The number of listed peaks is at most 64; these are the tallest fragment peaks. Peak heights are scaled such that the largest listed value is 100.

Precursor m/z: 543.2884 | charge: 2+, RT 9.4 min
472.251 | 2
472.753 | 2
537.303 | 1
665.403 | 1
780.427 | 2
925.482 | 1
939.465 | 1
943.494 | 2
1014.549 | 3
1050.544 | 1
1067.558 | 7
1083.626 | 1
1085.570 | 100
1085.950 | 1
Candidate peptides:
  AAYDKFKDK (90%)
PTMs: none; Calculated mass: 1084.5553 Da; From protein: Dynactin subunit 2 (DCTN2, Q13561); Position in protein: 52-60; Measured neutral mass: 1084.562 Da; Residues whose order the peaks leave open: F6-D8
Fragment assignments: 472.251 [y7++], 537.303 [y4], 665.403 [y5], 780.427 [y6], 925.482 [y7-H2O], 939.465 [b8], 943.494 [y7], 1085.570 [p]

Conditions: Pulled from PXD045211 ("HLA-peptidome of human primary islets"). Sample species: Homo sapiens. Sample conditions: material: pancreatic islets; clinical group: non-diabetic donor; treatment: none (untreated); extract: HLA class I-bound peptides (W6/32 immunoprecipitation). The peptides under study were measured in the absence of a protease digestion step. The experiment used timsTOF SCP as its mass spectrometer.